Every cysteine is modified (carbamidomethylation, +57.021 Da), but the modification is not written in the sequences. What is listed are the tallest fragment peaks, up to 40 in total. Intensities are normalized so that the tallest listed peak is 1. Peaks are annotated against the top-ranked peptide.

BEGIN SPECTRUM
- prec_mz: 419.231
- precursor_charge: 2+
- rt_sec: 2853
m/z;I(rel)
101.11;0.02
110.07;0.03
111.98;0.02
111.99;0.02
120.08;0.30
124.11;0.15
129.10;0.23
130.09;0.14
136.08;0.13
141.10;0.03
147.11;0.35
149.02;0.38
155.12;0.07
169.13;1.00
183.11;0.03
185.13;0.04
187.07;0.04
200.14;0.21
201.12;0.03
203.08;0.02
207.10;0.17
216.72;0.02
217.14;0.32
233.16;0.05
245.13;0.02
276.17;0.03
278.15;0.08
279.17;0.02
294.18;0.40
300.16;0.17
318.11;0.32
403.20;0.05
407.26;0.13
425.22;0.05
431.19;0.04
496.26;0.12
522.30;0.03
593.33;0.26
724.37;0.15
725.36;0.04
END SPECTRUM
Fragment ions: y(1) +K (147.11), y(2) +F (294.18), y(3) +L (407.26), y(4) +D (522.30), y(5) +A (593.33), y(6) +M (724.37), b(2) +LM (245.13), b(4) +AD (431.19), y(1)-H2O (129.10), y(1)-NH3 (130.09), y(2)-H2O (276.17), a(2) (217.14), a(4) (403.20), internal-ADL (300.16), internal-MAD (318.11), immonium K (101.11), immonium F (120.08)
Matches:
1) LMADLFK (0.99)
Formula: C39H64N8O10S | Calculated monoisotopic mass: 836.4466 Da | Bond coverage: 6 of 6 | Neutral mass: 836.447 Da | Stretches of unproven order: none

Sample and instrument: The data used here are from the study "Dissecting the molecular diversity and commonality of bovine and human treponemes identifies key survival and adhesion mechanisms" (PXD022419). Digest: trypsin. These spectra were measured on Q Exactive.